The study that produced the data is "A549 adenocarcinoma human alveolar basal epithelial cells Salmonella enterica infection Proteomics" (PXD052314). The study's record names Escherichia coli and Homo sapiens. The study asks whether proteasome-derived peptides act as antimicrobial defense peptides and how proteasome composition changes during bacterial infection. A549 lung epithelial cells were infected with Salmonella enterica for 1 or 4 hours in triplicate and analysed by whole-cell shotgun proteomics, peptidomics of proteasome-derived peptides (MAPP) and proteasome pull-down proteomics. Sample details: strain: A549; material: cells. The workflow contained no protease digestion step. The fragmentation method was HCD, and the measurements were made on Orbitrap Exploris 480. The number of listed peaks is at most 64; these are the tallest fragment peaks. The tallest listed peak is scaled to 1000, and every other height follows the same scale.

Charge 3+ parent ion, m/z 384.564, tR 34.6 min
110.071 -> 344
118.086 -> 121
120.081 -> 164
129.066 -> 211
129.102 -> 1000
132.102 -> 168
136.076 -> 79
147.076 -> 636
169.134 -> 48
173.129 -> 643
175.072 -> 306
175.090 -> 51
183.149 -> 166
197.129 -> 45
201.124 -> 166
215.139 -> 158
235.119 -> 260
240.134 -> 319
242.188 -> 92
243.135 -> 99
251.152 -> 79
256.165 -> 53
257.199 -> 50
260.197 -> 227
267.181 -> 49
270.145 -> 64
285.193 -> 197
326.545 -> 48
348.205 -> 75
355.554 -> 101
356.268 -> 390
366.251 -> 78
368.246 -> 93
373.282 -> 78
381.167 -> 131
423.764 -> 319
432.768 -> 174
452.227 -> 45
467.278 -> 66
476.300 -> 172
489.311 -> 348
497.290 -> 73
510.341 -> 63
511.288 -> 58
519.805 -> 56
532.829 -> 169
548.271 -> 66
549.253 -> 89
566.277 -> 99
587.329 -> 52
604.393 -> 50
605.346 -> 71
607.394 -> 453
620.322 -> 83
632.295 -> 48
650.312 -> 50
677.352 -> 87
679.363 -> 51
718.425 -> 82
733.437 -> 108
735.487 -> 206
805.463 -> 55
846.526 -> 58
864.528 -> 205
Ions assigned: 110.071 is immonium H, 132.102 is y1, 147.076 is a2, 175.072 is b2, 242.188 is y2-18, 260.197 is y2, 270.145 is b3-18, 326.545 is y8^3, 348.205 is internal PHL, 355.554 is y9^3, 368.246 is y6^2, 373.282 is y3, 423.764 is y7-18^2, 432.768 is y7^2, 476.300 is internal KPHL, 489.311 is y8^2, 510.341 is y4, 532.829 is y9^2, 607.394 is y5, 735.487 is y6, 846.526 is y7-18, 864.528 is y7
Call: SSLEKPHLKL
Probability: 99%
Lower-ranked matches: none found
Modified residues: none; Calculated monoisotopic mass: 1150.6710 Da; Share of listed intensity explained: 43%; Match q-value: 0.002; Protein match: Serine/threonine-protein kinase ULK3 (ULK3, Q6PHR2); Protein's organism: Homo sapiens; Stretches of unproven order: none